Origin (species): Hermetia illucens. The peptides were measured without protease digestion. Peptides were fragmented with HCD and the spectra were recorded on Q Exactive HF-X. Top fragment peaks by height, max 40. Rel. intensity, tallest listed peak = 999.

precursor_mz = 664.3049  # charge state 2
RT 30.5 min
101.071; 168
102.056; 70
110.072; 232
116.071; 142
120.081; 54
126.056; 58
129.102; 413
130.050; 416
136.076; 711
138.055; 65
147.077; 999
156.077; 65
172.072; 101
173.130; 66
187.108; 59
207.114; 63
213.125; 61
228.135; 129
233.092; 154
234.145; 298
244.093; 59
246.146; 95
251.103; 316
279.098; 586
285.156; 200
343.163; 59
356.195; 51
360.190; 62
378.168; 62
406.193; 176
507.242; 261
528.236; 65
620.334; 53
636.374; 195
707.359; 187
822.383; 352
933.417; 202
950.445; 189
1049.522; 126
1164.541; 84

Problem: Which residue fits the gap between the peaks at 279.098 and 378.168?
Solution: The spacing of 99.070 matches valine (V), whose residue mass is 99.068.

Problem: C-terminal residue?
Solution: Lysine [K].

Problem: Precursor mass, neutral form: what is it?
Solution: Result 1326.595 Da; calc: (m/z − 1.00728) × 2.

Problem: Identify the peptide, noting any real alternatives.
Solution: YDVQDSLTGDSK
Probability correct: 99%

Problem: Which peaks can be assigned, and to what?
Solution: [(136.076, "Imm-Y"), (279.098, "b2"), (129.102, "y1-H2O"), (822.383, "y8"), (251.103, "a2"), (234.145, "y2"), (507.242, "y5"), (933.417, "y9-NH3"), (950.445, "y9"), (707.359, "y7"), (406.193, "y4"), (101.071, "Imm-Q"), (228.135, "int. VQ"), (1049.522, "y10"), (1164.541, "y11"), (378.168, "b3"), (343.163, "int. DVQ"), (244.093, "int. QD"), (620.334, "y6")]

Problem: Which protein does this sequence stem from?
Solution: Cuticle protein (HERILL_LOCUS7065, A0A7R8YT47), residues 77 to 88; the same sequence is also encoded elsewhere (other genes: 7).

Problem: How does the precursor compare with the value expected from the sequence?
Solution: The theoretical value, m/z 664.3042, yields a relative error of +1.0 ppm.

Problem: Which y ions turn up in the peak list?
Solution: y2, y4, y5, y6, y7, y8, y9, y10 and y11.

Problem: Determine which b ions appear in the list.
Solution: b2 and b3.